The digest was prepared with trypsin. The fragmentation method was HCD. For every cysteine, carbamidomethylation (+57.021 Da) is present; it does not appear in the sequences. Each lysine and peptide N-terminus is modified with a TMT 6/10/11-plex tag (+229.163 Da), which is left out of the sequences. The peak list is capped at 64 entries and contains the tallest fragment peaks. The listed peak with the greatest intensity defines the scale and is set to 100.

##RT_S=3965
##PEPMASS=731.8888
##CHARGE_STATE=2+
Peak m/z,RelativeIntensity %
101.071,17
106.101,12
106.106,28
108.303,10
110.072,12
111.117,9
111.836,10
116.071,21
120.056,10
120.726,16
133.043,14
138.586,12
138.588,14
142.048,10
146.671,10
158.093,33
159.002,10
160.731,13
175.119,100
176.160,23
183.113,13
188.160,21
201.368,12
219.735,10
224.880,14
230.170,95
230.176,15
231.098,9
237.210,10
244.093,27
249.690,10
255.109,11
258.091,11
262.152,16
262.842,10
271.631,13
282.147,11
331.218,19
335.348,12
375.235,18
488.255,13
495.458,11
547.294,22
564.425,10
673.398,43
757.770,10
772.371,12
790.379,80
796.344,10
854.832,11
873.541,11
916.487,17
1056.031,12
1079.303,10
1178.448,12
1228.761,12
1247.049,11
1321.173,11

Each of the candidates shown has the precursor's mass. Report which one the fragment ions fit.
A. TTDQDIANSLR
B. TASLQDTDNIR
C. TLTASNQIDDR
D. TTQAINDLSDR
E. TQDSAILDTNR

Result: A, TTDQDIANSLR.

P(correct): 0.98
Annotated peaks: {"y1": 175.119, "intact tag": 230.170, "b5": 790.379, "y6": 673.398, "y1-NH3": 158.093, "b3": 547.294, "b1": 331.218, "y3": 375.235, "y8": 916.487, "Imm-Q": 101.071, "b5-H2O": 772.371}